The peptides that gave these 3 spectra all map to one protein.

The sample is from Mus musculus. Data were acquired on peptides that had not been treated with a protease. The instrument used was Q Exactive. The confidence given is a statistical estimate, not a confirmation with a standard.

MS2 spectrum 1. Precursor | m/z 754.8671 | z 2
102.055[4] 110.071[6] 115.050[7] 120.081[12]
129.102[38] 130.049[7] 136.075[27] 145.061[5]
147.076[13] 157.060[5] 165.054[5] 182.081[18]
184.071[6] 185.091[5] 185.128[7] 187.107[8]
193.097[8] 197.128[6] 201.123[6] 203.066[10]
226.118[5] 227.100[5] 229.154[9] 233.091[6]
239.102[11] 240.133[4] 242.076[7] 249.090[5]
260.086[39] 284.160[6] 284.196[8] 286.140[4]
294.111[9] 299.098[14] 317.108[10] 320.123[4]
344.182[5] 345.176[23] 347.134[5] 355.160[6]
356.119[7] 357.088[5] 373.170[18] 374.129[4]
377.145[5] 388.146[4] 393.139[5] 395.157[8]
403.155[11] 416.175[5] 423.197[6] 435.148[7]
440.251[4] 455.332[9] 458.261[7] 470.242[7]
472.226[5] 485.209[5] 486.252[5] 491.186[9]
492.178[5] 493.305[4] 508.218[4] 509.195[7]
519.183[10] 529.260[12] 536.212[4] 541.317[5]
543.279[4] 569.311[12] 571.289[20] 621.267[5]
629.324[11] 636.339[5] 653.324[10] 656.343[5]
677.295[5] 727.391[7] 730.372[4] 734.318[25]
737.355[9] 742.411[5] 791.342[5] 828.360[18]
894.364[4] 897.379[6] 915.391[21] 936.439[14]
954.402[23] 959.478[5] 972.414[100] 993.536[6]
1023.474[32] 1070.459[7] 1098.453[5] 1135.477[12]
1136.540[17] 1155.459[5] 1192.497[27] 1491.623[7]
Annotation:
ion	m/z
imm. E	102.055
y1-17	130.049
y1	147.076
b2	203.066
b3-18	242.076
b3	260.086
y2	294.111
a4	345.176
b4-18	355.160
b4	373.170
y3-18	377.145
y3	395.157
a5	458.261
b5	486.252
y5	636.339
y8	936.439
y9-64	959.478
y9	1023.474
Candidate: SDGLLSGNEKITM(+15.99)Q
Estimated confidence: 0.99
Other contenders: none found
Looks chimeric with: GGSDGYGSGRGFGDGY, 2+, precursor 754.81. Ions: b2 115.050, y1 182.081, y2 239.102, b4 317.108, b5 374.129, y8 828.360, b10 894.364, y9 915.391, y10 972.414, b12 1098.453, y11 1135.477, y12 1192.497

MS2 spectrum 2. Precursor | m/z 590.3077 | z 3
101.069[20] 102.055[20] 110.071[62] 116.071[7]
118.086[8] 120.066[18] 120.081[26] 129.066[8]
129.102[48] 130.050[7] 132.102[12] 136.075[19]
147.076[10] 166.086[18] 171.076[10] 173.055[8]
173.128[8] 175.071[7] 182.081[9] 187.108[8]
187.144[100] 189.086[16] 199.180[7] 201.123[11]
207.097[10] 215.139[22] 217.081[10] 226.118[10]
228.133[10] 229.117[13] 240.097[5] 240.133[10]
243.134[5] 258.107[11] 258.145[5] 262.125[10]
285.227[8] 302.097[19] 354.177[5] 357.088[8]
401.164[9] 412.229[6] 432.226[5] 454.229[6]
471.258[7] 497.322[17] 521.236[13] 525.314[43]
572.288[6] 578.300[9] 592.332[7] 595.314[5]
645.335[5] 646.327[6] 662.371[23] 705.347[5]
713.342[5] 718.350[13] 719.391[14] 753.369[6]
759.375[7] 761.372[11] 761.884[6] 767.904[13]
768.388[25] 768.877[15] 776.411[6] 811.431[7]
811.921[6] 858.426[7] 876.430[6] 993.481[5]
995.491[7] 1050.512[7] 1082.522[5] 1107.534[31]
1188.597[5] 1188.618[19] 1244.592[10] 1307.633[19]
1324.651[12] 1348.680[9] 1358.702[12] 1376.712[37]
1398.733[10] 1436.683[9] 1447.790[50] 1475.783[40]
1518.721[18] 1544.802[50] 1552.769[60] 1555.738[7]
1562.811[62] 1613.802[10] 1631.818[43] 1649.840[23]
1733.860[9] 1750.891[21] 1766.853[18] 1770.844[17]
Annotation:
ion	m/z
y1-18	102.055
imm. H	110.071
y1	120.066
y2-18	189.086
y2	207.097
b4	412.229
b9^2+	432.226
b5	525.314
b14^2+	645.335
b6	662.371
b7	719.391
b8	776.411
y12	1050.512
y13	1107.534
y14	1244.592
b15-18	1358.702
b15	1376.712
a16	1447.790
b16	1475.783
b17-18	1544.802
b17	1562.811
b18-18	1631.818
b18	1649.840
Candidate: RAPSIHGGSGGRGVSVSST
Estimated confidence: 0.99
Other contenders: none found

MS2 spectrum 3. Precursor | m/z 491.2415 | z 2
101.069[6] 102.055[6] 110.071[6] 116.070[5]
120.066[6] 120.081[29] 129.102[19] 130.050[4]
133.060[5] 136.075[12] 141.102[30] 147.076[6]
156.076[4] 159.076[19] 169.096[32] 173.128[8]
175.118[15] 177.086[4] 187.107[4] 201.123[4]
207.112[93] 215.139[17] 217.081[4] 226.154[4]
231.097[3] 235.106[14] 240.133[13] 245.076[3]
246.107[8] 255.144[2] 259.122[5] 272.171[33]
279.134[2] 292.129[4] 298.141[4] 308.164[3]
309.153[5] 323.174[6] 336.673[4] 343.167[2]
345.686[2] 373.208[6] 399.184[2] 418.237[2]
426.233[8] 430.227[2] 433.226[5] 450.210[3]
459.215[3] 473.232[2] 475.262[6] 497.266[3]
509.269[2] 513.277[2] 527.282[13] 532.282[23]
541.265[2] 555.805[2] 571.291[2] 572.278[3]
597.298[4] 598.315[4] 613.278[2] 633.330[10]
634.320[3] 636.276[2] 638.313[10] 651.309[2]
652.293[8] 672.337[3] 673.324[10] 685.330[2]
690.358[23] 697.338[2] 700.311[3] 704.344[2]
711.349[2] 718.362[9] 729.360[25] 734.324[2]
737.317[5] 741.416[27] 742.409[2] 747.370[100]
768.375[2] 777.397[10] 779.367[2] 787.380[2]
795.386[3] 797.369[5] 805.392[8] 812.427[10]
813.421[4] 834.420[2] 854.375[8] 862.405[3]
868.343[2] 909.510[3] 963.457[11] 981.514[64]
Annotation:
ion	m/z
imm. F	120.081
y1	175.118
a2	207.112
b2	235.106
b3	292.129
y7-18^2+	308.164
y8-18^2+	336.673
y8^2+	345.686
y4	418.237
y5	475.262
y6	532.282
y7	633.330
y8-18	672.337
y8-17	673.324
y8	690.358
y9-18	729.360
y9	747.370
Candidate: SFGGTGGGSVR
Estimated confidence: 0.99
Other contenders: none found

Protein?
Keratin, type I cytoskeletal 19 (Krt19, P19001).

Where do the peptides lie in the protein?
SFGGTGGGSVR (14-24), RAPSIHGGSGGRGVSVSST (32-50), SDGLLSGNEKITMQ (75-88).

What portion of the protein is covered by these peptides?
44 out of 403 residues (11%).